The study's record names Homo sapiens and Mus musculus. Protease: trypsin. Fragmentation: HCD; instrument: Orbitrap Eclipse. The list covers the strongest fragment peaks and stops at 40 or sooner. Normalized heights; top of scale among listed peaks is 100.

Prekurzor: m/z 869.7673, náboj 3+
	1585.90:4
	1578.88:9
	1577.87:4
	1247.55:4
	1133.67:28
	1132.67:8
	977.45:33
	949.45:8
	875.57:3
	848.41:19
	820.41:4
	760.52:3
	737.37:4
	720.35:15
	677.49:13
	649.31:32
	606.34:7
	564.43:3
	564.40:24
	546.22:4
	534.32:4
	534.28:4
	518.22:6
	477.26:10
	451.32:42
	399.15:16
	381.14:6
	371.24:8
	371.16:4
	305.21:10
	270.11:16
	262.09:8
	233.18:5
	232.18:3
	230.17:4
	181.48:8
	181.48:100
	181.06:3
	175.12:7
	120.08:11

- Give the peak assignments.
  {"451.32": "y1 +K(tmtpro)", "564.40": "y2 +I", "677.49": "y3 +L", "477.26": "b2 +(tmtpro)-GD", "534.28": "b3 +G", "649.31": "b4 +D", "720.35": "b5 +A", "848.41": "b6 +Q", "977.45": "b7 +E", "760.52": "y4-CH4SO", "820.41": "a6", "949.45": "a7", "262.09": "internal NM(ox)", "270.11": "internal PGD", "399.15": "internal EPGD", "546.22": "internal PGDEF", "120.08": "immonium F", "305.21": "intact tag"}

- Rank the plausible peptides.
  (tmtpro)-GDGDAQEPGDEFFNM(ox)LIK(tmtpro)
Probability correct: 98%

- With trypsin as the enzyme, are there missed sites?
  Count: 0.

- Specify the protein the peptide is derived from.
  G-protein-signaling modulator 1 (Gpsm1, Q6IR34, Mus musculus), residues 586 to 603.